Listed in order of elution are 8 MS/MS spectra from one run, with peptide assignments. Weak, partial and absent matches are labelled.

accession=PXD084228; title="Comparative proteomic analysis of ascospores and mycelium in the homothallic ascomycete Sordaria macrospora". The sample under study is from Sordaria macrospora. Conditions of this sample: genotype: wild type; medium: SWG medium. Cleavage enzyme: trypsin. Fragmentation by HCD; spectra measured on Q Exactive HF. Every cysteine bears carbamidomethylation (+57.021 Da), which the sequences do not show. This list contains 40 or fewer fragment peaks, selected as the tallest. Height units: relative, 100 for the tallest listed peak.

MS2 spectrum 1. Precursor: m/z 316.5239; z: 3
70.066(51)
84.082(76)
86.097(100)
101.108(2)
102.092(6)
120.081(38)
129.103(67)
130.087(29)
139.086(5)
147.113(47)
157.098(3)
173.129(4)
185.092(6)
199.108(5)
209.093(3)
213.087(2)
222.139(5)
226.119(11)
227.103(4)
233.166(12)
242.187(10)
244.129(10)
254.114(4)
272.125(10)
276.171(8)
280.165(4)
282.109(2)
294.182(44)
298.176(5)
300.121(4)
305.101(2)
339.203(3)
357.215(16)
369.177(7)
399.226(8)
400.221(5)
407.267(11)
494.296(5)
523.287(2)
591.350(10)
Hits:
1) LKDPSLFK [confident]
Elemental formula: C45H74N10O12
Error: +1.2 ppm
Bond coverage: 6 of 7
From protein: Succinate-semialdehyde dehydrogenase (SMACR_00212, A0A8S9A7Z7)
Order not fixed by the main ion series: L1-K2
Identified fragments: 147.11 y1 | 294.18 y2 | 407.27 y3 | 494.30 y4 | 591.35 y5 | 242.19 b2 | 357.22 b3 | 129.10 y1-H2O | 130.09 y1-NH3 | 276.17 y2-H2O | 339.20 b3-H2O | 523.29 b5-H2O | 157.10 internal-PS-CO | 185.09 internal-PS | 213.09 internal-DP | 244.13 internal-KD | 280.17 internal-PSL-H2O | 282.11 internal-DPS-H2O | 298.18 internal-PSL | 300.12 internal-DPS | 70.07 imm(P) | 84.08 imm(K-NH3) | 86.10 imm(L/I) | 101.11 imm(K) | 120.08 imm(F)

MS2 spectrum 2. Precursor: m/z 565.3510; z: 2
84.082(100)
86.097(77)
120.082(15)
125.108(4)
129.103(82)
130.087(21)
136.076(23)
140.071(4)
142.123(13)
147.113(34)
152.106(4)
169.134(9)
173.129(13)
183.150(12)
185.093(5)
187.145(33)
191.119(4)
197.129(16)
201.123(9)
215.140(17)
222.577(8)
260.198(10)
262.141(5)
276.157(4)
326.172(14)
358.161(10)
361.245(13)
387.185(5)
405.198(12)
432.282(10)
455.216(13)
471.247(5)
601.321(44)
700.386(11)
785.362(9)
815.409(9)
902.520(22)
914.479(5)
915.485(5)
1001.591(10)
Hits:
1) KVDELLATLK [fairly confident]
Elemental formula: C51H92N12O16
Error: +10.6 ppm
Bond coverage: 6 of 9
From protein: Proline--tRNA ligase (SMACR_01158, A0A8S8ZFQ8)
Order not fixed by the main ion series: D3-L6
Identified fragments: 147.11 y1 | 260.20 y2 | 361.25 y3 | 432.28 y4 | 902.52 y8 | 1001.59 y9 | 129.10 y1-H2O | 130.09 y1-NH3 | 326.17 b3-NH3 | 455.22 b4-NH3 | 358.16 internal-DEL | 471.25 internal-DELL | 84.08 imm(K-NH3) | 86.10 imm(L/I)

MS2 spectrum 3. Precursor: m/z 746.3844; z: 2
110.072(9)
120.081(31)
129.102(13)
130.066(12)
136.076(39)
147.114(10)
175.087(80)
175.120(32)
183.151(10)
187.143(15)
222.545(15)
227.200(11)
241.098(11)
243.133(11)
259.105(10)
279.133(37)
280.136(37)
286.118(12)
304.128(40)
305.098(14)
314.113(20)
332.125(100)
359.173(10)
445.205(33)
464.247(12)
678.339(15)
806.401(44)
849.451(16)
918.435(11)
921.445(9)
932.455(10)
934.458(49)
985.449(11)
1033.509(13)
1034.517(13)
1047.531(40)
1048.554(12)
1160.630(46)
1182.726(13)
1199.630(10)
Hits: no peptide assigned

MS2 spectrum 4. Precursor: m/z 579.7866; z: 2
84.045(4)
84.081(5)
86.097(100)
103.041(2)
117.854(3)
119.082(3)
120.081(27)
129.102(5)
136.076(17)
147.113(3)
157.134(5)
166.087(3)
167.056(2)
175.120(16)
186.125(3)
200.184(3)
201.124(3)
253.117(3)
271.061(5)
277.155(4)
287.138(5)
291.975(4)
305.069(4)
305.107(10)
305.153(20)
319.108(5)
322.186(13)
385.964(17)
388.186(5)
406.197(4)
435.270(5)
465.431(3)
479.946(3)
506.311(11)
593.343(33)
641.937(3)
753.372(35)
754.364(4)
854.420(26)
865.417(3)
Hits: none found

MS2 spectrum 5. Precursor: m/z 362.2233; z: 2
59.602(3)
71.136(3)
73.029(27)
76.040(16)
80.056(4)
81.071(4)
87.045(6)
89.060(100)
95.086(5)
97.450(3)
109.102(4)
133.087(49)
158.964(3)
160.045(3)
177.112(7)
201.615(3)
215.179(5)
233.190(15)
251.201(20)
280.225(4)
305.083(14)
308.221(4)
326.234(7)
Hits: unassigned

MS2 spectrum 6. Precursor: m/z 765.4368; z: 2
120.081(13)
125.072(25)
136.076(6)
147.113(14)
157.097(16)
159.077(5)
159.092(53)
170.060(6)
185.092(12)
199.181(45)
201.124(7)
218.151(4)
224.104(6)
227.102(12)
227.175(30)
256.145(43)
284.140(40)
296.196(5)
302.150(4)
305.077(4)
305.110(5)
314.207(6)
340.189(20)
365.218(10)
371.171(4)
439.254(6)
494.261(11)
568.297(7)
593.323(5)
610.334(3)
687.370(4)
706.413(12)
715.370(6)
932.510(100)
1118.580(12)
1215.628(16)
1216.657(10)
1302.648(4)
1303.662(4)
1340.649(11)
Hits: not identified

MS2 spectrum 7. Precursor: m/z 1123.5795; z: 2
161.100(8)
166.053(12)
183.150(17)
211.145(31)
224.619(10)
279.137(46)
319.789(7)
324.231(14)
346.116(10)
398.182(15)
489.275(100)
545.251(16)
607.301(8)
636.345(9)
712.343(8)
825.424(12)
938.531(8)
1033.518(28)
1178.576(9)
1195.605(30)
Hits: not identified

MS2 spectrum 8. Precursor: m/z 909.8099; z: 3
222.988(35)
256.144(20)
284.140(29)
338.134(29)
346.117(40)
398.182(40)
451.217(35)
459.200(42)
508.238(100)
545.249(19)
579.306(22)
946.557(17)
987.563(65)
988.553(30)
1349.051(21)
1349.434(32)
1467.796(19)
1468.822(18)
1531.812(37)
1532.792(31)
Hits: no confident match